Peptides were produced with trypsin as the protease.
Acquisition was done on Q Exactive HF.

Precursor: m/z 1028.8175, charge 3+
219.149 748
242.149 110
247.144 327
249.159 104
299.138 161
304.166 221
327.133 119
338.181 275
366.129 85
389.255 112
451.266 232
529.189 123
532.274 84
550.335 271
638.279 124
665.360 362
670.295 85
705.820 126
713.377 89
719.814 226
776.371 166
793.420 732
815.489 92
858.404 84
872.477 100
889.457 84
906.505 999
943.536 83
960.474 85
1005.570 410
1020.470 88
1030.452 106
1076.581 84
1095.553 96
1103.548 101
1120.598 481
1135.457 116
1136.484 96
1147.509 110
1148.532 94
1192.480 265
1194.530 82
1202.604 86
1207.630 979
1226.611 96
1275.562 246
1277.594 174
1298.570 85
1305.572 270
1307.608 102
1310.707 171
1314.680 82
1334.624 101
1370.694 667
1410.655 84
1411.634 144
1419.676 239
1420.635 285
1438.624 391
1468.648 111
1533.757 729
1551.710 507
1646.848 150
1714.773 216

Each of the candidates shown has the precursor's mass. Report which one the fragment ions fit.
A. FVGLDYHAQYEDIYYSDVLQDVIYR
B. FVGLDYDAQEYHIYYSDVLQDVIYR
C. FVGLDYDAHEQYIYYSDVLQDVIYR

Answer: C

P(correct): 90%
Fragment assignments:
y2	338.18
y3	451.27
y4	550.34
y5	665.36
y6	793.42
y7	906.51
y8	1005.57
y9	1120.60
y10	1207.63
y11	1370.69
y12	1533.76
y13	1646.85
y21^2	1334.62
y23^2	1419.68
b2	247.14
b3	304.17
b5	532.27
b10	1147.51
b11	1275.56
b11^2	638.28
b12	1438.62
b12^2	719.81
b13	1551.71
b14	1714.77
y15-H2O^2	960.47
y23-H2O^2	1410.66
a2	219.15
LQ internal	242.15
YY-CO internal	299.14
YY internal	327.13
YSD internal	366.13
YYSD internal	529.19